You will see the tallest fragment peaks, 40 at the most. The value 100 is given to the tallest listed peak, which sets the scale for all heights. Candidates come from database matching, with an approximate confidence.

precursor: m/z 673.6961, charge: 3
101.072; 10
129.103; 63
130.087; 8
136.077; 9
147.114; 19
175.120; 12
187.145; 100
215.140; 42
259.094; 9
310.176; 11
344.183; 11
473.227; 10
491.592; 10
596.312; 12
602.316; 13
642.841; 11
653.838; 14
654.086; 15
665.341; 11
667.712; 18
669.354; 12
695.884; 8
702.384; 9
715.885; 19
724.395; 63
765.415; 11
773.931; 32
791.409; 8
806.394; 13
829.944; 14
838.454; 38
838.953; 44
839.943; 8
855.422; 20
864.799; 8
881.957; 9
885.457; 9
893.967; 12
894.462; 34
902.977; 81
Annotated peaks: y1 +R at 175.12, y11(2+) at 695.88, y12(2+) +G at 724.40, y13(2+) +V at 773.93, y14(2+) +E at 838.45, y15(2+) +E at 902.98, y15(3+) at 602.32, b2 +TL at 215.14, b3 +E at 344.18, b4 +E at 473.23, y12-NH3(2+) at 715.89, y13-NH3(2+) at 765.42, y14-NH3(2+) at 829.94, y15-H2O(2+) at 893.97, y15-NH3(2+) at 894.46, a2 at 187.15, int. EE at 259.09, imm. Q at 101.07, y14(2+) iso1 at 838.95
First choice: TLEEVGQEFGVTRERIR, probability 0.90
Modifications: none
Calculated monoisotopic mass: 2018.0545 Da
Error: +5.9 ppm
Backbone bonds with an ion: 6 of 16
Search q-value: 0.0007
Species: Acididesulfobacillus acetoxydans
Residues whose order the peaks leave open: T1-L2, Q7-I16

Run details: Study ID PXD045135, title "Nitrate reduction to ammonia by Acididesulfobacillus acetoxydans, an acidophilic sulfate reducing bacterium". This sample is of Acididesulfobacillus acetoxydans origin. The sample: strain: DSM 29876; material: cells; medium: anoxic basal medium with glycerol and yeast extract; time: mid-exponential phase; treatment: sulfate as electron acceptor (20 mM sulfate). The protease used was trypsin. Run on Orbitrap Exploris 480, fragmented with HCD.